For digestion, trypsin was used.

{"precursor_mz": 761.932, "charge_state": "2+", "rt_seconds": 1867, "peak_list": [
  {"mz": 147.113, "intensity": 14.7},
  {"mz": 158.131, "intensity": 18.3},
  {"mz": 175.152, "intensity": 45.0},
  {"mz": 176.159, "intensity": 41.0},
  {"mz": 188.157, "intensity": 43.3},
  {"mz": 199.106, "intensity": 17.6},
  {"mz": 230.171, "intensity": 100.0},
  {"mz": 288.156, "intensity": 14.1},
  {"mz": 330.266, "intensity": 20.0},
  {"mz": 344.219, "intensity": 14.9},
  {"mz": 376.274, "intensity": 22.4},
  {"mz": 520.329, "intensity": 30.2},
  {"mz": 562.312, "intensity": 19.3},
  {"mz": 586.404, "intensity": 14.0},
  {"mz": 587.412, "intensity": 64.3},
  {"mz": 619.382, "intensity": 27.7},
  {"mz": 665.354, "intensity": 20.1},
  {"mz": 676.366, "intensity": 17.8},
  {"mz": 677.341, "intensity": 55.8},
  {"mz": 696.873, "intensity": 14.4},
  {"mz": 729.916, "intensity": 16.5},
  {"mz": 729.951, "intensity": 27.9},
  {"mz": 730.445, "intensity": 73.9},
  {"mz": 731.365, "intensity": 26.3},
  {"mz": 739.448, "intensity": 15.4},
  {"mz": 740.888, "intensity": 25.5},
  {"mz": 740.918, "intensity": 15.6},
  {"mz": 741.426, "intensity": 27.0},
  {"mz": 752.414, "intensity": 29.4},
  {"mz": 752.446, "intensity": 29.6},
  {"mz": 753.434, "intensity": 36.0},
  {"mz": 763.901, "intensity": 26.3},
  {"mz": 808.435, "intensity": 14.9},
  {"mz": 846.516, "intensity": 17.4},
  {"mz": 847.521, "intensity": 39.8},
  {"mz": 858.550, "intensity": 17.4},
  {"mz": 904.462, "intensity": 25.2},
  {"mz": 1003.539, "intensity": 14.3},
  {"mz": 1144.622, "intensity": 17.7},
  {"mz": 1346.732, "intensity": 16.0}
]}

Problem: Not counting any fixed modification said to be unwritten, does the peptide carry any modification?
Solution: Yes, it has a TMT 6/10/11-plex tag on the N-terminus and a TMT 6/10/11-plex tag on K10.

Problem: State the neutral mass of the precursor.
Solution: Using (m/z − 1.00728) × 2, the mass is 1521.849 Da.

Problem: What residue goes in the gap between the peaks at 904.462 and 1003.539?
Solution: The step is 99.077; valine (V) has residue mass 99.068 and matches it.

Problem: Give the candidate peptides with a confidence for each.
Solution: [TMT6plex]-NFADQVVGSK[TMT6plex] (firm)

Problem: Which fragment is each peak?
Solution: 376.274 is y(1), 520.329 is y(3), 846.516 is y(6), 344.219 is b(1), 562.312 is b(3), 677.341 is b(4), 904.462 is b(6), 1003.539 is b(7), 753.434 is precursor-NH3 2+, 230.171 is tag ion